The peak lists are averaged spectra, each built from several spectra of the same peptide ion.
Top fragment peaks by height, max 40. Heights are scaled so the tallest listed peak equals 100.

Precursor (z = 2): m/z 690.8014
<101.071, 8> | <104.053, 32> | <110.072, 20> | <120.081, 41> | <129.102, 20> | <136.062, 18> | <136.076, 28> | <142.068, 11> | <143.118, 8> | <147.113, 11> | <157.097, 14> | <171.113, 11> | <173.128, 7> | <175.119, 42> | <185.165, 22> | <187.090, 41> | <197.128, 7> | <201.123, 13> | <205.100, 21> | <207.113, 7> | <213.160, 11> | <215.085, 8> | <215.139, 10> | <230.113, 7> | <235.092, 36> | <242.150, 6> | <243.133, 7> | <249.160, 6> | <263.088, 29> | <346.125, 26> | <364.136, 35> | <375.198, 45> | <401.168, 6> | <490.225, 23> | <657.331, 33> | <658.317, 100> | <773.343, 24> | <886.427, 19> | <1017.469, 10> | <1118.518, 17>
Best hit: MMTMLDPAN[Deamidated]AER, very strong
Calculated mass: 1379.5883 Da
Intensity explained: 52%
Backbone bonds with an ion: 8 of 11
From protein: UPF0304 protein YfbU (yfbU, P0A8W8)
Residues whose order the peaks leave open: P7-A8, A10-E11
Ions assigned: y(6) 658.317, y(3) 375.198, y(1) 175.119, a(2) 235.092, b(3) 364.136, immonium M 104.053, b(2) 263.088, b(3)-H2O 346.125, y(7) 773.343, y(4) 490.225, y(8) 886.427, y(10) 1118.518, y(9) 1017.469

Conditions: Derived from Escherichia coli. Dissociation method: HCD.